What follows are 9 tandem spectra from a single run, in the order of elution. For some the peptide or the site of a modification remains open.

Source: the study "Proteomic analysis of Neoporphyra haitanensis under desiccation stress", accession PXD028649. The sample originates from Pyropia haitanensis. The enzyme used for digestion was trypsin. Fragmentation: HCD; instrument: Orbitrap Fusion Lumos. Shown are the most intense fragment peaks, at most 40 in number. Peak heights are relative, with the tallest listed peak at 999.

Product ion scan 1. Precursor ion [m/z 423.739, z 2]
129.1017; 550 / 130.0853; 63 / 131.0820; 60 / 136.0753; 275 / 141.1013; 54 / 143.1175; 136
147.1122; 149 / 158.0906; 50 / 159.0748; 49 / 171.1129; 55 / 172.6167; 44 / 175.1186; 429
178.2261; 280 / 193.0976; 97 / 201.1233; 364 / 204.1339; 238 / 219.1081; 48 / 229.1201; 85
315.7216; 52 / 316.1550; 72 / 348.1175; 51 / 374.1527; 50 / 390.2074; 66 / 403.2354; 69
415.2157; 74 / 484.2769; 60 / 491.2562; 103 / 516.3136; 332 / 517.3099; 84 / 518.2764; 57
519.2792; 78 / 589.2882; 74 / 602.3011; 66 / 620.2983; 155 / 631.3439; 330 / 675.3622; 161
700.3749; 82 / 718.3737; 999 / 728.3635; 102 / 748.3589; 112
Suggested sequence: KSDLIDR (confidence 0.95)
Monoisotopic mass: 845.4607 Da
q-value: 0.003
Labelled peaks: 175.1186 [y1] | 403.2354 [y3] | 516.3136 [y4] | 631.3439 [y5] | 718.3737 [y6] | 158.0906 [y1-NH3] | 700.3749 [y6-H2O]

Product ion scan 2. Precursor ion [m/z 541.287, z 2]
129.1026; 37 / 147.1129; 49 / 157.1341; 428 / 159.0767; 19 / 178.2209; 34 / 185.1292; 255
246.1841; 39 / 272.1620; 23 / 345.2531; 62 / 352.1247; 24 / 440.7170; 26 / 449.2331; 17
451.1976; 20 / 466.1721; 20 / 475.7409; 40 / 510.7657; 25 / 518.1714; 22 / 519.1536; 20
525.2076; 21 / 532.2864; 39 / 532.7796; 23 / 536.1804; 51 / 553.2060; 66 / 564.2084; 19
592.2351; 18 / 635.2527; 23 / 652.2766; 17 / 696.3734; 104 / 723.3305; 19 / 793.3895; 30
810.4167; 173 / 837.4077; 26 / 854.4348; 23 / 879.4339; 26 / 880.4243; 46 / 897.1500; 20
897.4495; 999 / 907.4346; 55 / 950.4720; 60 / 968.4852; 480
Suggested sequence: no peptide assigned

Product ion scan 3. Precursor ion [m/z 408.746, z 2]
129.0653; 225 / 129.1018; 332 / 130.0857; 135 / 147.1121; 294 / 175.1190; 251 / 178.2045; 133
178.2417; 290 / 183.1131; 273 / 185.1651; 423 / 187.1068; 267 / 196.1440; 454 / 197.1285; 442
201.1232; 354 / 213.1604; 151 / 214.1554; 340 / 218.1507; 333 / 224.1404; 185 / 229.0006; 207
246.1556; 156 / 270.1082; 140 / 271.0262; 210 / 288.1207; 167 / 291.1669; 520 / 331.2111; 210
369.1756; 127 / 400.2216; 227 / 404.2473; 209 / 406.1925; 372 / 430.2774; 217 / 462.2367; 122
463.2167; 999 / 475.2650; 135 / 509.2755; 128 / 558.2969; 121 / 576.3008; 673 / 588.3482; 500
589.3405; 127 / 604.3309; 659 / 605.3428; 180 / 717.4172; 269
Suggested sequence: VLAESVAK (confidence 0.80) / another sequence or form (confidence 0.20)
Labelled peaks: 147.1121 [y1] | 218.1507 [y2] | 404.2473 [y4] | 604.3309 [y6] | 717.4172 [y7] | 213.1604 [b2] | 129.1018 [y1-H2O] | 130.0857 [y1-NH3] | 201.1232 [y2-NH3] | 185.1651 [a2] | 270.1082 [int AES-H2O] | 288.1207 [int AES]

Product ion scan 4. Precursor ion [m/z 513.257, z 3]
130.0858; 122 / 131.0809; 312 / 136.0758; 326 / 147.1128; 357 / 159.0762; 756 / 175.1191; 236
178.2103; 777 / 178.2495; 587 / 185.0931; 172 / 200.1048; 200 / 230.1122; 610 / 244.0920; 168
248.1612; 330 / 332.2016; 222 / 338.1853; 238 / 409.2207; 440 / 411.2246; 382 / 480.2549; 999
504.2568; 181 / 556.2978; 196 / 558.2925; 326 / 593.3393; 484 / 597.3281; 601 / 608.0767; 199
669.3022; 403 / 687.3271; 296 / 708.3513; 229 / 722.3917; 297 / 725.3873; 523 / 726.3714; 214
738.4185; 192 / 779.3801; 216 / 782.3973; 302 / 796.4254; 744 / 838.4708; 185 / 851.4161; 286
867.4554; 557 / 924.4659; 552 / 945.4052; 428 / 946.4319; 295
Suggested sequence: KAASEAEEEIAAYR (confidence 0.98)
Monoisotopic mass: 1536.7420 Da
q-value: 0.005
Labelled peaks: 175.1191 [y1] | 338.1853 [y2] | 409.2207 [y3] | 480.2549 [y4] | 593.3393 [y5] | 722.3917 [y6] | 851.4161 [y7] | 558.2925 [b6] | 687.3271 [b7] | 945.4052 [b9] | 230.1122 [int AAS] | 136.0758 [imm Y]

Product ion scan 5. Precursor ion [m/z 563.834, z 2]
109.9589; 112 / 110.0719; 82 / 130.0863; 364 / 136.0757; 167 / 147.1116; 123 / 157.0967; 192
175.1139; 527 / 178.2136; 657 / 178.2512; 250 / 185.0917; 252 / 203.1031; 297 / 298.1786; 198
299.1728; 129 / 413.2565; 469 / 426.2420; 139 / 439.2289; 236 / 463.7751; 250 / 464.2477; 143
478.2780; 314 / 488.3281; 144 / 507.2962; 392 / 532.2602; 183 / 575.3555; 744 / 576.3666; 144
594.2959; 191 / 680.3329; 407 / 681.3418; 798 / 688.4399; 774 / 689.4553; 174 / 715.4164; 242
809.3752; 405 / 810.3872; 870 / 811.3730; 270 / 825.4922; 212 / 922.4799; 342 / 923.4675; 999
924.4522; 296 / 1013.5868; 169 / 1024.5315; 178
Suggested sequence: ISTHISSILR (confidence 0.95)
Monoisotopic mass: 1125.6506 Da
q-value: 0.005
Labelled peaks: 488.3281 [y4] | 575.3555 [y5] | 688.4399 [y6] | 825.4922 [y7] | 413.2565 [y7++] | 463.7751 [y8++] | 1013.5868 [y9] | 507.2962 [y9++] | 439.2289 [b4] | 110.0719 [imm H]

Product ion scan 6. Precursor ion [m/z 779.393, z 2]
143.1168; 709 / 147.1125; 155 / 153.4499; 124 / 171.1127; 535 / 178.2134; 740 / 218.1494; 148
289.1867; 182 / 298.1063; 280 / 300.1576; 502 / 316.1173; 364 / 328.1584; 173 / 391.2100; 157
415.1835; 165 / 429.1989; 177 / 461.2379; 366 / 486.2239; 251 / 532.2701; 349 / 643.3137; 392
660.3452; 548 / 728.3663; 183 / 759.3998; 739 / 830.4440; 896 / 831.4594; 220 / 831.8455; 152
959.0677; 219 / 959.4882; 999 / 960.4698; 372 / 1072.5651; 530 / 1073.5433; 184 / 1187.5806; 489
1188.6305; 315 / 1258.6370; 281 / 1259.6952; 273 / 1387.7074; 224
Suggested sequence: EVEADLAAVQAGDAAK (confidence 0.95)
Monoisotopic mass: 1556.7682 Da
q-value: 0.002
Labelled peaks: 147.1125 [y1] | 218.1494 [y2] | 289.1867 [y3] | 461.2379 [y5] | 532.2701 [y6] | 759.3998 [y8] | 830.4440 [y9] | 429.1989 [b4] | 643.3137 [y7-NH3] | 300.1576 [int VEA] | 415.1835 [int VEAD]

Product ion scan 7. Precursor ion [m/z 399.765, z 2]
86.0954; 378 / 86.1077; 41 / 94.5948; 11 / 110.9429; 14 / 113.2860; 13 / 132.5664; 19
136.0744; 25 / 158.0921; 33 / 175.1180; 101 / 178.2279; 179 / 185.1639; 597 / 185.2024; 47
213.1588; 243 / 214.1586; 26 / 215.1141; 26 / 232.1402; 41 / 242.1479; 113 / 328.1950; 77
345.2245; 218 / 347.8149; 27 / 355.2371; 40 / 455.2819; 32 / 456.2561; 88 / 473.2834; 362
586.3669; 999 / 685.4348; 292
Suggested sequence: IVIQLGR (confidence 0.98)
Monoisotopic mass: 797.5123 Da
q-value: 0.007
Labelled peaks: 175.1180 [y1] | 232.1402 [y2] | 345.2245 [y3] | 473.2834 [y4] | 586.3669 [y5] | 685.4348 [y6] | 213.1588 [b2] | 158.0921 [y1-NH3] | 215.1141 [y2-NH3] | 328.1950 [y3-NH3] | 456.2561 [y4-NH3] | 185.1639 [a2] | 242.1479 [int IQ] | 86.0954 [imm L/I]

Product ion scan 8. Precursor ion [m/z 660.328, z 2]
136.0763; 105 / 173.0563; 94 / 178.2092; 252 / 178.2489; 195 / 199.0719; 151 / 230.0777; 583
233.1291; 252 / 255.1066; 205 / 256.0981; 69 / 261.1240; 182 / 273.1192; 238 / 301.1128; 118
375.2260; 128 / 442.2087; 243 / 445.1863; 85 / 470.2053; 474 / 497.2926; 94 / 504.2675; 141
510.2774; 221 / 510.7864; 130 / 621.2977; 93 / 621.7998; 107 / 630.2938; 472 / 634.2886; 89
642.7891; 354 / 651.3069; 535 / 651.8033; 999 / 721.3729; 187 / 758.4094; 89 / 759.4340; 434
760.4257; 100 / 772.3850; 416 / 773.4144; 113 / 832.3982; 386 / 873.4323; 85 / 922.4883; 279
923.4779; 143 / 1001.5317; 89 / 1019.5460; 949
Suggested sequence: GDGAPYVGVELDK (confidence 0.95)
Monoisotopic mass: 1318.6405 Da
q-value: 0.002
Labelled peaks: 375.2260 [y3] | 504.2675 [y4] | 759.4340 [y7] | 922.4883 [y8] | 1019.5460 [y9] | 510.2774 [y9++] | 173.0563 [b2] | 230.0777 [b3] | 301.1128 [b4] | 1001.5317 [y9-H2O] | 273.1192 [a4] | 233.1291 [int PY-CO] | 261.1240 [int PY] | 136.0763 [imm Y]

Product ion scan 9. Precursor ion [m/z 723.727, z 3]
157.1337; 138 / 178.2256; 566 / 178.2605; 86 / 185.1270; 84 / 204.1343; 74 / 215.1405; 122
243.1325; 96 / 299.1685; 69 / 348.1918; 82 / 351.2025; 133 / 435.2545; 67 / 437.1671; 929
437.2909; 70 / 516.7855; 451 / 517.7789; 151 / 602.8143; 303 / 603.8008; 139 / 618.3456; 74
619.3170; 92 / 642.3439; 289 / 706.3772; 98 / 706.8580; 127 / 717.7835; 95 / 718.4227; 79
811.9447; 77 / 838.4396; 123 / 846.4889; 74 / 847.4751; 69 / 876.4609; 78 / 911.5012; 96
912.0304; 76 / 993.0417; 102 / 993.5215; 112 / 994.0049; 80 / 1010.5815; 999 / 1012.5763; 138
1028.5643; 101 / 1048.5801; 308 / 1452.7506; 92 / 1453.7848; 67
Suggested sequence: LAYAQGLFEKPISVDSVFGK (confidence 0.90)
Monoisotopic mass: 2168.1518 Da
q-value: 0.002
Labelled peaks: 204.1343 [y2] | 351.2025 [y3] | 838.4396 [y8] | 1048.5801 [y10] | 1452.7506 [y13] | 811.9447 [y15++] | 911.5012 [y17++] | 993.0417 [y18++] | 185.1270 [b2] | 348.1918 [b3] | 993.5215 [b9] | 157.1337 [a2]